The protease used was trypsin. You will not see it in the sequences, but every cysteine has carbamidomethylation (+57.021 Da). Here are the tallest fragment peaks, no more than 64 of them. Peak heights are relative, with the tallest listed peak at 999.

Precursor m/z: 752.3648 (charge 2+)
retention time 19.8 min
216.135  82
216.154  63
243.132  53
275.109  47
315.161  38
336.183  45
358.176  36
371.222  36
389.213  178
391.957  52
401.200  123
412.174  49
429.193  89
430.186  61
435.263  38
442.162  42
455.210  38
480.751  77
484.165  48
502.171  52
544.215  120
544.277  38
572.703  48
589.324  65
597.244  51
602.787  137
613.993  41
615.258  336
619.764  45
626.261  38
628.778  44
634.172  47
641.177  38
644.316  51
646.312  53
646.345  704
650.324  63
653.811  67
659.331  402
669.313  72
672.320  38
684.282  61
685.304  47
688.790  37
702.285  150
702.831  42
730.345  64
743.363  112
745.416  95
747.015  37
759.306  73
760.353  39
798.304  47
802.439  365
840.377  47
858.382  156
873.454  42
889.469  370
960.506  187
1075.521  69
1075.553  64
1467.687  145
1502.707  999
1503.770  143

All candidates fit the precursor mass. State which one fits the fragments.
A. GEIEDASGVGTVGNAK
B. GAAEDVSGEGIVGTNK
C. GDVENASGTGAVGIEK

Option A. A count of matched b and y ions gives 17 for A, 0 for B and 0 for C.

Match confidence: confident
Interpreted peaks: 243.132 (int EI); 315.161 (y3-NH3); 389.213 (y4); 401.200 (a4); 429.193 (b4); 480.751 (y11++); 544.215 (b5); 589.324 (y6); 597.244 (b6-H2O); 602.787 (y13++); 615.258 (b6); 646.345 (y7); 650.324 (y14-H2O++); 659.331 (y14++); 684.282 (b7-H2O); 702.285 (b7); 743.363 (prec-H2O++); 745.416 (y8); 759.306 (b8); 802.439 (y9); 840.377 (b9-H2O); 858.382 (b9); 889.469 (y10); 960.506 (y11); 1075.553 (y12)